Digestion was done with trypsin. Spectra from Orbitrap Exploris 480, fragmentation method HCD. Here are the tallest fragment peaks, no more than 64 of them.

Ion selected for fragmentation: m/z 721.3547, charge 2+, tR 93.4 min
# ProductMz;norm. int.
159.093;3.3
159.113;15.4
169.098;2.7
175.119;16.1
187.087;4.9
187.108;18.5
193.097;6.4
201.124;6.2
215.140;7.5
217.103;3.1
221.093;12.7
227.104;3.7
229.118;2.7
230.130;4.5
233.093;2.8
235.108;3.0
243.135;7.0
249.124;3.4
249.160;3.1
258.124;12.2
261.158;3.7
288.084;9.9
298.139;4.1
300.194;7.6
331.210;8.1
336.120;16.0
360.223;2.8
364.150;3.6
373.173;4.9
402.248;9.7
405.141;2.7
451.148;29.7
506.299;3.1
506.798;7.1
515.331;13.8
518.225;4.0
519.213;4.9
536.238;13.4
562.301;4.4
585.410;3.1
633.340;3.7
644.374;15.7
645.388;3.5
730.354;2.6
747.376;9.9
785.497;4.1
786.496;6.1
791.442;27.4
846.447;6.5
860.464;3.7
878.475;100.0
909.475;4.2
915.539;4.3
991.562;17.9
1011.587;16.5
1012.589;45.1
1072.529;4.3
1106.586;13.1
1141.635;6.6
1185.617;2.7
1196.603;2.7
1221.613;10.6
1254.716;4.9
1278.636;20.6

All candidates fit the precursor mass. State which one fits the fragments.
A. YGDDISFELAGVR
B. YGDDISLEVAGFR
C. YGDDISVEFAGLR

A. Looking at matched b and y ions, we get 14 for A, 10 for B and 10 for C.

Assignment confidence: confident, 99%
Annotated peaks:
175.119 y1
331.210 y3
402.248 y4
515.331 y5
644.374 y6
791.442 y7
878.475 y8
991.562 y9
1106.586 y10
1221.613 y11
1278.636 y12
221.093 b2
336.120 b3
451.148 b4
860.464 y8-H2O
193.097 a2
201.124 internal IS
215.140 internal EL-CO
229.118 internal DI
235.108 internal SF
243.135 internal EL
288.084 internal GDD
364.150 internal SFE